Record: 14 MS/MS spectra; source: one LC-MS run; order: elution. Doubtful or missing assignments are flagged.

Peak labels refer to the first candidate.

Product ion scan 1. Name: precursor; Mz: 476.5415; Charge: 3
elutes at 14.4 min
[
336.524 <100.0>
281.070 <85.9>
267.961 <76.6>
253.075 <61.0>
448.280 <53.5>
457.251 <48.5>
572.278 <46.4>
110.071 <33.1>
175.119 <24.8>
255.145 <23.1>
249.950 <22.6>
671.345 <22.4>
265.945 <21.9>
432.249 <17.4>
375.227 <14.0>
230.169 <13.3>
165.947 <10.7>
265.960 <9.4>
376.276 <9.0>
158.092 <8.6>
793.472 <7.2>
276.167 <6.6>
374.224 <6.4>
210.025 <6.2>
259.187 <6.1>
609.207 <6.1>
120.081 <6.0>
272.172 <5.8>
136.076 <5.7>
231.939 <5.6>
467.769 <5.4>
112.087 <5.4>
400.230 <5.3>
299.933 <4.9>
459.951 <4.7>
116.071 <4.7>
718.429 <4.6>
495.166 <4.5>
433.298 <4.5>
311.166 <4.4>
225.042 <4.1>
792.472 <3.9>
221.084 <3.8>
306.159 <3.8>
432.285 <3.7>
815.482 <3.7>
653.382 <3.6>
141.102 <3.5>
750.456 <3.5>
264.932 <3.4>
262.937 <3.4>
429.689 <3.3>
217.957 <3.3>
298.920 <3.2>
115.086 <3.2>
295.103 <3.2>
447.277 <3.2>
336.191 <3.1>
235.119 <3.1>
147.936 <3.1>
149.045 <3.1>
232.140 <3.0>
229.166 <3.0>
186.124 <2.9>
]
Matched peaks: none made
Possible peptides: no peptide assigned

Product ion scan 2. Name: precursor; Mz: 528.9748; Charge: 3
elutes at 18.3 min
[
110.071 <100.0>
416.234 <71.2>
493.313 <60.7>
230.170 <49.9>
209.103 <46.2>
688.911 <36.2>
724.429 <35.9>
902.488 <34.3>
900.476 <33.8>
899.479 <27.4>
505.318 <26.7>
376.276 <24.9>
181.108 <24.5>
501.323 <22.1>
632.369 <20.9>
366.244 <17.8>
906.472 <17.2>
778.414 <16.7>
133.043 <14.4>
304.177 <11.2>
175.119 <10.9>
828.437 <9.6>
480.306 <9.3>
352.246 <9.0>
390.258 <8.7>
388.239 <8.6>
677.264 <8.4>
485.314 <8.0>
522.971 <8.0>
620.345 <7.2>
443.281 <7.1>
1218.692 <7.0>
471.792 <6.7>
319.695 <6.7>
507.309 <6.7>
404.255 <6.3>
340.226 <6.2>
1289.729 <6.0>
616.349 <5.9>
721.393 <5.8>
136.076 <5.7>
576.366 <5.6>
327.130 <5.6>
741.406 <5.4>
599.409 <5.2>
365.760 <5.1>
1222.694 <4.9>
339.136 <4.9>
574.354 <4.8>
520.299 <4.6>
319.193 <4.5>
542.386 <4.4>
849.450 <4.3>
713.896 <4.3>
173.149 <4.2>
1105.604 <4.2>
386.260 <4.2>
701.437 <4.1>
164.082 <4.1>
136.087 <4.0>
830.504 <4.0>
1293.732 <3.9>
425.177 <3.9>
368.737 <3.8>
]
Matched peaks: 376.28 = y1, 505.32 = y2, 721.39 = y4, 1105.60 = y7, 1218.69 = y8, 522.97 = precursor-H2O 3+, 110.07 = imm(H), 230.17 = whole tag
Possible peptides:
* [TMT6plex]-HLRDLESEK[TMT6plex] (confidence 0.75)

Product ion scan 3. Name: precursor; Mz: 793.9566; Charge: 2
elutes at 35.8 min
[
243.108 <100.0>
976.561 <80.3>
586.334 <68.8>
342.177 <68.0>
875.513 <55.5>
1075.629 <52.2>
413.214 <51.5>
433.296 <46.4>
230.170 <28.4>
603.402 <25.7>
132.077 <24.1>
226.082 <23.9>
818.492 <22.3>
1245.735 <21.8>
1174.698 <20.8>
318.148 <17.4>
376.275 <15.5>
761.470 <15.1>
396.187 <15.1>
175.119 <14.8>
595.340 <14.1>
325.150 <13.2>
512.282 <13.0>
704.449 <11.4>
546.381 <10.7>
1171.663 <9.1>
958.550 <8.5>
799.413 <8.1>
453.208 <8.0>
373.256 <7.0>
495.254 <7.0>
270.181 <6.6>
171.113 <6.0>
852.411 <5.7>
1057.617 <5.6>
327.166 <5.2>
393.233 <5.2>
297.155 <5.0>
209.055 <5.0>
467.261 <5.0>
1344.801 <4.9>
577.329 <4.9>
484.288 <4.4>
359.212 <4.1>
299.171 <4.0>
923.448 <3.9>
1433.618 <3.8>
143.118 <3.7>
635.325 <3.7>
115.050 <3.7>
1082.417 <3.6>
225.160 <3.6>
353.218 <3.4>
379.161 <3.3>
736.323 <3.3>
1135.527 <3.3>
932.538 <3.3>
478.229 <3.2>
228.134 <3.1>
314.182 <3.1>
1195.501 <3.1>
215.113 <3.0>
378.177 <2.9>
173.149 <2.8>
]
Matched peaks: none made
Possible peptides: no reliable match
Seems to contain ions of: [TMT6plex]-YIC[Carbamidomethyl]GEAPDYDR, charge 2, m/z 794.37; its peaks: 175.12 = y1, 453.21 = y3, 736.32 = y6, 852.41 = b5, 923.45 = b6, 1082.42 = y9, 1135.53 = b8, 1195.50 = y10

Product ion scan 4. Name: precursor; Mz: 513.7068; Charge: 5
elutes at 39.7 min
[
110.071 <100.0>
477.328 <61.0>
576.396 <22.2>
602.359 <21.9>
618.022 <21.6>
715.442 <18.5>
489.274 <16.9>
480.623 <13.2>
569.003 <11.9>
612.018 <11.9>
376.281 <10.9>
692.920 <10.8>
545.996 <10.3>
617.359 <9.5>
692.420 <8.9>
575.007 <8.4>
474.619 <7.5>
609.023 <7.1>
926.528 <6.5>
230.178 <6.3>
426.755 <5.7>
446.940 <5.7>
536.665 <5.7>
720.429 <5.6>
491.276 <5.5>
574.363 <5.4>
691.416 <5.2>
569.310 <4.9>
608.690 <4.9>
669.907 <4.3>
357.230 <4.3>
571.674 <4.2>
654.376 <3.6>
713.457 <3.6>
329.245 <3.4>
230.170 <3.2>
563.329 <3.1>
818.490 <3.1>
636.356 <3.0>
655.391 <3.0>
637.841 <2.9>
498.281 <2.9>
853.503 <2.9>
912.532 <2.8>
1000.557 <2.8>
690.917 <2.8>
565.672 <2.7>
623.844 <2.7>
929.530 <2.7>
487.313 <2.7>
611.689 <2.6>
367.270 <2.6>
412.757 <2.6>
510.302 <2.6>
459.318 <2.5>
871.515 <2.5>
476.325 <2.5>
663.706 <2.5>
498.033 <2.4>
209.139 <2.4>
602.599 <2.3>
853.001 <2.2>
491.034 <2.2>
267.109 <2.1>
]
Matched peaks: 376.28 = y1, 477.33 = y2, 576.40 = y3, 713.46 = y4, 357.23 = y4 2+, 929.53 = y6, 563.33 = y8 2+, 571.67 = y11 3+, 617.36 = y12 3+, 329.25 = b1, 489.27 = b2, 602.36 = b3, 715.44 = b4, 426.76 = b5 2+, 491.28 = b6 2+, 669.91 = b7 2+, 446.94 = b7 3+, 720.43 = b8 2+, 480.62 = b8 3+, 818.49 = b10 2+, 546.00 = b10 3+, 575.01 = b11 3+, 926.53 = b12 2+, 618.02 = b12 3+, 663.71 = b13 3+, 459.32 = y2-H2O, 853.00 = b11-H2O 2+, 853.50 = b11-NH3 2+, 574.36 = a3, 510.30 = precursor-NH3 5+, 267.11 = internal HE, 487.31 = internal EK[TMT6plex], 110.07 = imm(H), 230.17 = whole tag
Possible peptides:
* [TMT6plex]-VC[Carbamidomethyl]LLHEK[TMT6plex]TPVSEHVTK[TMT6plex] (confidence 0.90)
Formula: C106[13C]12H197N26[15N]3O31S | Residues whose order the peaks leave open: P9-V10

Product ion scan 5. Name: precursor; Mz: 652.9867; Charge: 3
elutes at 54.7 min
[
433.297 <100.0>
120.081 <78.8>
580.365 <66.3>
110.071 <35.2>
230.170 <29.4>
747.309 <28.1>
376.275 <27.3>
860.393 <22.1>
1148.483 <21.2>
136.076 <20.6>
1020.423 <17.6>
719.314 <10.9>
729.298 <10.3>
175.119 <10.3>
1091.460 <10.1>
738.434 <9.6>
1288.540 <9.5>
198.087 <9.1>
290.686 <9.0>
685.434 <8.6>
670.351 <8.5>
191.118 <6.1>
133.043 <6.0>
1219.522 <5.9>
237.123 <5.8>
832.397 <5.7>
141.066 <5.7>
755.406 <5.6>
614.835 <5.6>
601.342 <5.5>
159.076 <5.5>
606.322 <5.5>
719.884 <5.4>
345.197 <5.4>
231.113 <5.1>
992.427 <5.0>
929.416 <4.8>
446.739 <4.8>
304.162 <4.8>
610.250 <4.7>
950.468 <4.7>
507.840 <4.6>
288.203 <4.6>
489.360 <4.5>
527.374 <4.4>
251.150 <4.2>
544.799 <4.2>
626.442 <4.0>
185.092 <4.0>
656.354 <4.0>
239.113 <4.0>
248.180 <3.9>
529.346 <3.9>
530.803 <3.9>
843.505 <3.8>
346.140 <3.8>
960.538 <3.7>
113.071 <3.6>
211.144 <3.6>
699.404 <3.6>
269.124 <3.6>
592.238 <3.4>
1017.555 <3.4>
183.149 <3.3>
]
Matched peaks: none made
Possible peptides: unknown

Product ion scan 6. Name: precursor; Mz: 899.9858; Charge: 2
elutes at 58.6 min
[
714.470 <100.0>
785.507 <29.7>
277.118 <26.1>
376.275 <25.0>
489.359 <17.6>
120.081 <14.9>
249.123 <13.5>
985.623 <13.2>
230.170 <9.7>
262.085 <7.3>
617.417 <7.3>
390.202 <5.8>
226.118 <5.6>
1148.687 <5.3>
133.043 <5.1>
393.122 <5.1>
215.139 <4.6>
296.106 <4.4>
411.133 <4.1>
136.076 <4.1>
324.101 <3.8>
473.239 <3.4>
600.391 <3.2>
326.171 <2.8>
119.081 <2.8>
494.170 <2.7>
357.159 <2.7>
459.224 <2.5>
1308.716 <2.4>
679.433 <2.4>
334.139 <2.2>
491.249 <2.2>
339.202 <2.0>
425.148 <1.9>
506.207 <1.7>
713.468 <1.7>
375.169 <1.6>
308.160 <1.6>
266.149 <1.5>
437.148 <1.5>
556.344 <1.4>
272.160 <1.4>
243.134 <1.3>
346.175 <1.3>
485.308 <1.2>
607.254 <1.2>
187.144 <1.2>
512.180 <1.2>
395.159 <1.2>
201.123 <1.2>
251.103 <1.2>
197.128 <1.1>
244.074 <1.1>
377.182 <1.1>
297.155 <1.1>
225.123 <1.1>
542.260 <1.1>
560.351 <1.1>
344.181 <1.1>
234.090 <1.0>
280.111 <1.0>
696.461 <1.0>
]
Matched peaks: 376.28 = y1, 1148.69 = y8, 1308.72 = y9, 243.13 = b2, 390.20 = b3, 491.25 = b4, 225.12 = b2-H2O, 473.24 = b4-H2O, 215.14 = a2, 120.08 = imm(F), 133.04 = imm(C(cam)), 230.17 = whole tag
Possible peptides:
* [Acetyl]-SLFTC[Carbamidomethyl]WLLSTTAK[TMT6plex] (confidence 0.60)
Probably co-isolated: [TMT6plex]-GNDQVRFELTC[Carbamidomethyl]YSLAPQIK[TMT6plex], charge 3, m/z 899.82; its peaks: 489.36 = y2, 617.42 = y3, 714.47 = y4, 785.51 = y5, 985.62 = y7

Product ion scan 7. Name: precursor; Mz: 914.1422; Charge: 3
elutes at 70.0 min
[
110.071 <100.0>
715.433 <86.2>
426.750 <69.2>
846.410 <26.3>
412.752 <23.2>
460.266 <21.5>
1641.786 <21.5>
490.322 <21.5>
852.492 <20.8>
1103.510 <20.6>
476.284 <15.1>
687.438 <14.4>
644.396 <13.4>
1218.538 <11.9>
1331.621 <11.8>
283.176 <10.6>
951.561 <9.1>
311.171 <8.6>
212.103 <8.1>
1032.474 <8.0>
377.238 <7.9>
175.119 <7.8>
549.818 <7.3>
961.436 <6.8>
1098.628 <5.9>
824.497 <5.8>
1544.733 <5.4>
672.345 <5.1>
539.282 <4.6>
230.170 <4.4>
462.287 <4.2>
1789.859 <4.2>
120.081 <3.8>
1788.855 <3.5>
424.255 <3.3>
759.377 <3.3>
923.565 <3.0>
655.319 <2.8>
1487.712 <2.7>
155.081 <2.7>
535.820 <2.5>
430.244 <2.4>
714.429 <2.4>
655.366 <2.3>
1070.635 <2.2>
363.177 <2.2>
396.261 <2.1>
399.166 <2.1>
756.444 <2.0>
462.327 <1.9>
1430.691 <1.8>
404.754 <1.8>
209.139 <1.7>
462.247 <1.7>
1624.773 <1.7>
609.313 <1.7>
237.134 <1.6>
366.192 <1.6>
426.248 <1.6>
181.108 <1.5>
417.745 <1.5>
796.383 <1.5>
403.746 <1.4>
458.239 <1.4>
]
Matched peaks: none made
Possible peptides: unknown
Seems to contain ions of: [TMT6plex]-FLPGAHVFPGGVLDAADSSPDWVR, charge 3, m/z 913.81; its peaks: 175.12 = y1, 460.27 = y3, 490.32 = b2, 644.40 = b4, 672.35 = y5, 715.43 = b5, 759.38 = y6, 846.41 = y7, 852.49 = b6, 951.56 = b7, 961.44 = y8, 1032.47 = y9, 1098.63 = b8, 1103.51 = y10, 1218.54 = y11, 1331.62 = y12, 1430.69 = y13, 1487.71 = y14, 1544.73 = y15, 1641.79 = y16, 1788.86 = y17

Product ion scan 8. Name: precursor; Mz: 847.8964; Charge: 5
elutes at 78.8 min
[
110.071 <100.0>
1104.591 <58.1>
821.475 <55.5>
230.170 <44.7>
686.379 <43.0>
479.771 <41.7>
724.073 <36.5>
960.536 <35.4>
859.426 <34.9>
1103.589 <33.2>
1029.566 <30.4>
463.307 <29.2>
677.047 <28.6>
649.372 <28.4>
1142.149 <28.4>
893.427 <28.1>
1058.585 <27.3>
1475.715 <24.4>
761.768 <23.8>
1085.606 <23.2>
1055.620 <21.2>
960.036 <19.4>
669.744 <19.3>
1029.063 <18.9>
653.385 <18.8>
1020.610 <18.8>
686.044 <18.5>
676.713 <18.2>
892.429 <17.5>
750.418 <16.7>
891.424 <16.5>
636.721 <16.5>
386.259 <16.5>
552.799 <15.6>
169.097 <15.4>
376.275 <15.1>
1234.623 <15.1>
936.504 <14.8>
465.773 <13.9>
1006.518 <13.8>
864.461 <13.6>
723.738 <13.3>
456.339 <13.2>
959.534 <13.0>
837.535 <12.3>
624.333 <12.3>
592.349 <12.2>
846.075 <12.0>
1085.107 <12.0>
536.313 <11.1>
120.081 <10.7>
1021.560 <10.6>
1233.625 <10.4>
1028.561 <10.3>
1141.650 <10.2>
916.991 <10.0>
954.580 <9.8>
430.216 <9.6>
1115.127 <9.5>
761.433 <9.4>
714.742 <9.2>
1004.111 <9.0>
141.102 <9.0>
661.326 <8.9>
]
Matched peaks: none made
Possible peptides: unassigned
Seems to contain ions of: [TMT6plex]-LIC[Carbamidomethyl]C[Carbamidomethyl]DILDVLDK[TMT6plex]HLIPAANTGESK[TMT6plex], charge 4, m/z 846.47; its peaks: 376.28 = y1, 456.34 = b2, 463.31 = y2, 592.35 = y3, 649.37 = y4, 750.42 = y5, 864.46 = y6, 891.42 = b5, 1103.59 = y9

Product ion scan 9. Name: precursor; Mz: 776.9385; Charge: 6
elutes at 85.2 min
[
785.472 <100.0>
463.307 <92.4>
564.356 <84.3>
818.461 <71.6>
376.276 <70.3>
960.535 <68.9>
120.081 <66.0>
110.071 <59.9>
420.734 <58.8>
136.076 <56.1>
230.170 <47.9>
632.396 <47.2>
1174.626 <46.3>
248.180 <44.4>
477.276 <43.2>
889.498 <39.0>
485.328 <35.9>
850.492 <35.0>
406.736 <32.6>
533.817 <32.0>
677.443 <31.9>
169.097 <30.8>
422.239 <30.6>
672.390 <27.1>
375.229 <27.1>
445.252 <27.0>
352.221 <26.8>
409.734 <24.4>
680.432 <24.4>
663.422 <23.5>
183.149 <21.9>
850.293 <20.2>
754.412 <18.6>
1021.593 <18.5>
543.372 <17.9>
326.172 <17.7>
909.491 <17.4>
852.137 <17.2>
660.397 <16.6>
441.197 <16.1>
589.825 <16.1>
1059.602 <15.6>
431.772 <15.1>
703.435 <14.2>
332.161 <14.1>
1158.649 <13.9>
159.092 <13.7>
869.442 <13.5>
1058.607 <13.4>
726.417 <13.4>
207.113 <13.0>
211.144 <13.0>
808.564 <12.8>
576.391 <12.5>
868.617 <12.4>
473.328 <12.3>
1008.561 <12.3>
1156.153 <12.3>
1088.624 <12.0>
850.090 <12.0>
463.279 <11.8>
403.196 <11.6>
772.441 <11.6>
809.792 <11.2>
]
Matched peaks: none made
Possible peptides: no peptide assigned

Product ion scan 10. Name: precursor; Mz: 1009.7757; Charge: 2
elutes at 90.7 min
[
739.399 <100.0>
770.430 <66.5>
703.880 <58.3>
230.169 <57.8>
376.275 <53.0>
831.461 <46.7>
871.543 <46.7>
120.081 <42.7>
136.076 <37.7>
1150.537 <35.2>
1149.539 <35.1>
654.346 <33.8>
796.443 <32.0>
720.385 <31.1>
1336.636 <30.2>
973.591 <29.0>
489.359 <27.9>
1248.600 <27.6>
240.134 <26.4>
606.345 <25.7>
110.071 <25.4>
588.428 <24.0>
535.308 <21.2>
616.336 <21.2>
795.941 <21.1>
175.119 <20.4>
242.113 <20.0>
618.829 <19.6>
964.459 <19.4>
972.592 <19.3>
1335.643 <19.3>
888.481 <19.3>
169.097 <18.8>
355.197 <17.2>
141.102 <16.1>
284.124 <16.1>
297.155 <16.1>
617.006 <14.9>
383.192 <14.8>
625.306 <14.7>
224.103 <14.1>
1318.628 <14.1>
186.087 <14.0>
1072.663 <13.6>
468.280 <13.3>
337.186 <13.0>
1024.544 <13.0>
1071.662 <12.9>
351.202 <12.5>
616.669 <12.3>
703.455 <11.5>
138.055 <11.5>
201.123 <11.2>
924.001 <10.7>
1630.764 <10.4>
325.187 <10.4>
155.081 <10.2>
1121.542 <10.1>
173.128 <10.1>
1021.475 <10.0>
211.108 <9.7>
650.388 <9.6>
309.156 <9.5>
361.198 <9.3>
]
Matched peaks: none made
Possible peptides: not identified

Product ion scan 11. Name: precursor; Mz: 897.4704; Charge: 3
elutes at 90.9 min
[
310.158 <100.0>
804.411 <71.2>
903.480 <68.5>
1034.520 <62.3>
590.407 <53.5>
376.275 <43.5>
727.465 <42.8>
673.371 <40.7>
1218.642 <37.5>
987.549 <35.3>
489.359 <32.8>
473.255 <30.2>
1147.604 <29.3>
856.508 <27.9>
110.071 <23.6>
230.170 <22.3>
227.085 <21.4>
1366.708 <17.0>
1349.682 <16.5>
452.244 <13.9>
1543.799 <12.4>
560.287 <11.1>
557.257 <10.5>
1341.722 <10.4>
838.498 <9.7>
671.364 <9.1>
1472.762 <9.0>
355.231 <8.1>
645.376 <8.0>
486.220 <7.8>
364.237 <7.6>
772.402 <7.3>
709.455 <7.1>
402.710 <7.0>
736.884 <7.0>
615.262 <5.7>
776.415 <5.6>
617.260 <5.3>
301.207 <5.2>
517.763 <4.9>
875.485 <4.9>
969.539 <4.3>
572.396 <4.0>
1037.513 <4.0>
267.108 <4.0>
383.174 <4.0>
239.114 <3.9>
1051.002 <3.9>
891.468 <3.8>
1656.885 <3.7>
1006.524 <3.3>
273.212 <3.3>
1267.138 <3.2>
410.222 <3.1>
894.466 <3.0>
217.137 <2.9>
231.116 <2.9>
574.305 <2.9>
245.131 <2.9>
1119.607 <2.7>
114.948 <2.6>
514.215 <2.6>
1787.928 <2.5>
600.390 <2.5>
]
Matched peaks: none made
Possible peptides: no confident match

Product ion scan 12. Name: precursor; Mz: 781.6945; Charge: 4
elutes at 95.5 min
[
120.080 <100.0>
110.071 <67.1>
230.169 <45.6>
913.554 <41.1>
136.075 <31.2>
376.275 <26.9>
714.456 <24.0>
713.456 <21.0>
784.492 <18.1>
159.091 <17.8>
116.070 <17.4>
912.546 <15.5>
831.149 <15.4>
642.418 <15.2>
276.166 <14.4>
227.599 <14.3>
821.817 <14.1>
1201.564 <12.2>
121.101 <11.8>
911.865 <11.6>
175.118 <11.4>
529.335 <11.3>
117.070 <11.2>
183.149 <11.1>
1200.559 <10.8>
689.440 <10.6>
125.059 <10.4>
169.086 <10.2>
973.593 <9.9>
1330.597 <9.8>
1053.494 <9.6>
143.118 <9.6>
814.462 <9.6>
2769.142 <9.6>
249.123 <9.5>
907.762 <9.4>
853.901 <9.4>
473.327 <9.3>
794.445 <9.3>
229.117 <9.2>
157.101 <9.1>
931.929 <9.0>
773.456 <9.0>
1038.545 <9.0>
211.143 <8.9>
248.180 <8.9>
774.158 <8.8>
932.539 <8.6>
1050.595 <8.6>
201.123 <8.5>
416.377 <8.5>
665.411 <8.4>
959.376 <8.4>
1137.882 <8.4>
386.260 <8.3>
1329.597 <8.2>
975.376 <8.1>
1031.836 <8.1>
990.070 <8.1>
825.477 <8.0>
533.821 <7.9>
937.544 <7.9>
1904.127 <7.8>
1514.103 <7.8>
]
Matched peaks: none made
Possible peptides: unidentified

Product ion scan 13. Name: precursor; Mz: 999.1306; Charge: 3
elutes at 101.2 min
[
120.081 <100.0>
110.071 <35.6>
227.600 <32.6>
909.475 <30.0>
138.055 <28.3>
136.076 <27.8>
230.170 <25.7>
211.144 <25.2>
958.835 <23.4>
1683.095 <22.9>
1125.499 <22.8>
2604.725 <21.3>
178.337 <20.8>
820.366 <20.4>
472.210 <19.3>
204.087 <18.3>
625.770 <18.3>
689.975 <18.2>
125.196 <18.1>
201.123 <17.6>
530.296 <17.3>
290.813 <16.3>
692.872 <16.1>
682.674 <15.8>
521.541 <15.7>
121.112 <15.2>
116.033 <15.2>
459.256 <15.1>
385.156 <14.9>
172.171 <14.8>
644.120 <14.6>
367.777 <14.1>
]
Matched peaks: none made
Possible peptides: unknown

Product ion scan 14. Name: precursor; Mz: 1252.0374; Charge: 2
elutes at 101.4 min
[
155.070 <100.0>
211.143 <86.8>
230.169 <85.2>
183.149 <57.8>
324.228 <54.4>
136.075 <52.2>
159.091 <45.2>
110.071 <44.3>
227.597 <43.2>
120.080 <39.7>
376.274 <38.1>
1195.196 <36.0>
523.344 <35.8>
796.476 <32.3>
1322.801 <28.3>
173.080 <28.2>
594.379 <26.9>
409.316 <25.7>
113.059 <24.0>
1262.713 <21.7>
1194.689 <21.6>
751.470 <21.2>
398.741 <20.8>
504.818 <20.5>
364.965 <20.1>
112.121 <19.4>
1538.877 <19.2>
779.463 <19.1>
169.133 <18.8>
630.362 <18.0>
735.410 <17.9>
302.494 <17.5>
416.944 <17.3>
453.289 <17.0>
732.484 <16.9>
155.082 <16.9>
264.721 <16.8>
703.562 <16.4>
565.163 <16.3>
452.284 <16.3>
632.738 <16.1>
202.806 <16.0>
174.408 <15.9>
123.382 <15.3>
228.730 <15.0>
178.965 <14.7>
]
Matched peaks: none made
Possible peptides: no reliable match

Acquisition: Sample: Mus musculus. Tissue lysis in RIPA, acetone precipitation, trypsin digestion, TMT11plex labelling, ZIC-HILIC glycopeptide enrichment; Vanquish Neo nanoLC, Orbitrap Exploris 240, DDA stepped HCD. Conditions of this sample: strain: C57BL/6N; sex: male and female mixed in TMT set. Enzymatic digestion was performed using trypsin. Spectra from Orbitrap Exploris 240, fragmentation method HCD.